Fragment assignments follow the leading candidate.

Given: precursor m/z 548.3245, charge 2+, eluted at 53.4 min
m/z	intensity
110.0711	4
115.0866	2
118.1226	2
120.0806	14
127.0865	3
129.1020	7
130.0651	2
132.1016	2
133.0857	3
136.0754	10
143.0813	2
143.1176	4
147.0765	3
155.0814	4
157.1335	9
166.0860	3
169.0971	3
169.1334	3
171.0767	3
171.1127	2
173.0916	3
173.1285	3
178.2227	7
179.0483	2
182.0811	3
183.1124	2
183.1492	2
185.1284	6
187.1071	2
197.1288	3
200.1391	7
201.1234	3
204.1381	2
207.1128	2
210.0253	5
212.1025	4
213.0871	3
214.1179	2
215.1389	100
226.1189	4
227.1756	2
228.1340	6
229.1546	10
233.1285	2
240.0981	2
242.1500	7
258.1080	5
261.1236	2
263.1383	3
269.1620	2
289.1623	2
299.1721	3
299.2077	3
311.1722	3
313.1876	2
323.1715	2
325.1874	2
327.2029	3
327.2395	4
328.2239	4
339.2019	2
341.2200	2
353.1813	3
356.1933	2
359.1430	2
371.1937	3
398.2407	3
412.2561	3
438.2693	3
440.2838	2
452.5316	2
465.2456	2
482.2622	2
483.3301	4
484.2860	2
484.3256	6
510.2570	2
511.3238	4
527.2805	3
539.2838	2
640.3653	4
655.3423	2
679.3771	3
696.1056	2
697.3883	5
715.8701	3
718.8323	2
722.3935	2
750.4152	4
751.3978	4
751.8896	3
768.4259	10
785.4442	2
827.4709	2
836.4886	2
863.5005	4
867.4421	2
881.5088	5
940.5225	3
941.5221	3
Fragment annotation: 215.14 y2 +PV | 328.22 y3 +L | 185.13 b2 +AL | 242.15 b3 +G | 412.26 b5 +LG | 511.32 b6 +V | 640.37 b7 +E | 768.43 b8 +Q | 881.51 b9 +L | 197.13 y2-H2O | 438.27 y4-H2O | 836.49 y8-H2O | 750.42 b8-H2O | 751.40 b8-NH3 | 863.50 b9-H2O | 157.13 a2 | 483.33 a6 | 228.13 int GLG | 327.20 int GLGV | 339.20 int QLP | 341.22 int LGLG | 353.18 int EQL-H2O | 371.19 int EQL
Best hit: ALGLGVEQLPV [high]
Mods: none
Theoretical neutral mass: 1094.6336 Da
Precursor mass error: +0.8 ppm
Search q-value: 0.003
From protein: Fatty acid synthase (FASN, P49327)
Protein's organism: Homo sapiens
Measured neutral mass: 1094.634 Da
Cleavage: one end was not made by the enzyme

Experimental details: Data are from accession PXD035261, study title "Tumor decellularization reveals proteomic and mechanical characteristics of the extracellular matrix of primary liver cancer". The sample originates from Homo sapiens. Proteolysis was carried out with trypsin. Measured on Orbitrap Fusion Lumos (HCD).